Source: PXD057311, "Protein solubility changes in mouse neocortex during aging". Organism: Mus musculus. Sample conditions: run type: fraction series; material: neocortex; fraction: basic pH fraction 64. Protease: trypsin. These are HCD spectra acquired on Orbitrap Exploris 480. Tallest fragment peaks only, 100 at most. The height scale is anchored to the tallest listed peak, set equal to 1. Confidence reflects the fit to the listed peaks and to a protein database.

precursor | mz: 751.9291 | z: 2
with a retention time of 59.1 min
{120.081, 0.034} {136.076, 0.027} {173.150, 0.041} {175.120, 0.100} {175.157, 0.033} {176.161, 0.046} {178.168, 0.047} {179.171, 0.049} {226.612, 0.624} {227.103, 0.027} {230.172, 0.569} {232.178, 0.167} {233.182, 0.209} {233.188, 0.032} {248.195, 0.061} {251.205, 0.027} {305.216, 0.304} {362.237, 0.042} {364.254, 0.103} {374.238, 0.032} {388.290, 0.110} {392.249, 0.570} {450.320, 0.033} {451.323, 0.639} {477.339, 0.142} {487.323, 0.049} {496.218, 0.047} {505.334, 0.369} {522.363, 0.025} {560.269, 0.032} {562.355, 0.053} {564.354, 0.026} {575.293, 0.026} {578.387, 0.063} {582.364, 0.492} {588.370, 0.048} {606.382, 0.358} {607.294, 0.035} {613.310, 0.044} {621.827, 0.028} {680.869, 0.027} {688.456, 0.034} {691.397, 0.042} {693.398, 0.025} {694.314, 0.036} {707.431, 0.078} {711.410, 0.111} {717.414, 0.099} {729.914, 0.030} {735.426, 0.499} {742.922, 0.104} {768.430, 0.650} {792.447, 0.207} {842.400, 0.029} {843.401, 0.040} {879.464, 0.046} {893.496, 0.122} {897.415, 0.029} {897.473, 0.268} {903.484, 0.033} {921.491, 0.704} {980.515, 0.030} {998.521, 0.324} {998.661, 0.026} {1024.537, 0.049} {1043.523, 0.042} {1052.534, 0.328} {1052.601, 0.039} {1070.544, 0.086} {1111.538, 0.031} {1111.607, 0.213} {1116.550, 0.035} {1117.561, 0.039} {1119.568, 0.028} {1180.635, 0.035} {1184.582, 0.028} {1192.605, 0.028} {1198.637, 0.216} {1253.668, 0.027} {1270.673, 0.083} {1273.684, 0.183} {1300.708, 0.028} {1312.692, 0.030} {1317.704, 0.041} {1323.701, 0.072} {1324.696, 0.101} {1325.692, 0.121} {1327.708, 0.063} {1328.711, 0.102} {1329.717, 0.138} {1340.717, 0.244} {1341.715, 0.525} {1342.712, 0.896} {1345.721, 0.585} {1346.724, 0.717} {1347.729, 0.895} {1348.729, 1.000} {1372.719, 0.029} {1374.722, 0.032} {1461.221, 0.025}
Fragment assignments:
451.32: y1 +K(+304.21)
582.36: y2 +M
711.41: y3 +E
768.43: y4 +G
897.47: y5 +E
998.52: y6 +T
1111.61: y7 +L
392.25: b1 +(+304.21)-S
505.33: b2 +L
606.38: b3 +T
735.43: b4 +E
792.45: b5 +G
921.49: b6 +E
1052.53: b7 +M
564.35: y2-H2O
693.40: y3-H2O
879.46: y5-H2O
980.52: y6-H2O
487.32: b2-H2O
588.37: b3-H2O
717.41: b4-H2O
903.48: b6-H2O
364.25: a1
477.34: a2
578.39: a3
707.43: a4
893.50: a6
1024.54: a7
742.92: precursor-H2O 2+
305.22: cleaved tag
Leading candidate: (+304.21)-SLTEGEMK(+304.21) 99%
Elemental formula: C52[13C]14H113N11[15N]4O21S | Monoisotopic mass: 1501.8307 Da | Matched intensity: 43% | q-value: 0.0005 | Protein: SAM and SH3 domain-containing protein 1 (Sash1, P59808) | Protein positions: 380-387 | Neutral mass: 1501.844 Da